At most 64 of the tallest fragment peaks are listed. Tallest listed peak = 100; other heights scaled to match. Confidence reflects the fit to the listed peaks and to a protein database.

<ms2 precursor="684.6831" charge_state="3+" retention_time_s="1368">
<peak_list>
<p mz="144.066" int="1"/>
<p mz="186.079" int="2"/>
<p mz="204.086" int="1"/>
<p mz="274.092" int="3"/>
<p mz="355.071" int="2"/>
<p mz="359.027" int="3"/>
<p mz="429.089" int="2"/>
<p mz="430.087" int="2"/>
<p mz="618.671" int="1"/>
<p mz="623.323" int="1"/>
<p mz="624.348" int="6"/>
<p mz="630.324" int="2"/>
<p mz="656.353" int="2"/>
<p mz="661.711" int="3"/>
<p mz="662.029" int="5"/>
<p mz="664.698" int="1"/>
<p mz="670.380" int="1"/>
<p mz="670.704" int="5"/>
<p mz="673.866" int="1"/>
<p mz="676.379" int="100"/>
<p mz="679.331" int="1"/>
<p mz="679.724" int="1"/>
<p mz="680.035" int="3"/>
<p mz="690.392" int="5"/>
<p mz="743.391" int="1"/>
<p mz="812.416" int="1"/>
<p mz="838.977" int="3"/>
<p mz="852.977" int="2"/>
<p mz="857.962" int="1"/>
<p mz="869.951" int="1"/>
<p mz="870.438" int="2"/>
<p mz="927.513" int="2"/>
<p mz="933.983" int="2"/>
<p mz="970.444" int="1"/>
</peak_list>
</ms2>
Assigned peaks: 933.98 [y17++]; 869.95 [y16++]; 812.42 [y15++]
Ranking:
* GQKDSYVGDEAQSKRGILT [low, 60%]
* another sequence or form [low, 40%]
Observed mass: 2051.027 Da

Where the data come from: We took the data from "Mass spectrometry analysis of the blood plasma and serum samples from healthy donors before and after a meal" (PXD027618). Taxonomy: Homo sapiens. There was no protease digestion in this experiment. MS used: Q Exactive HF.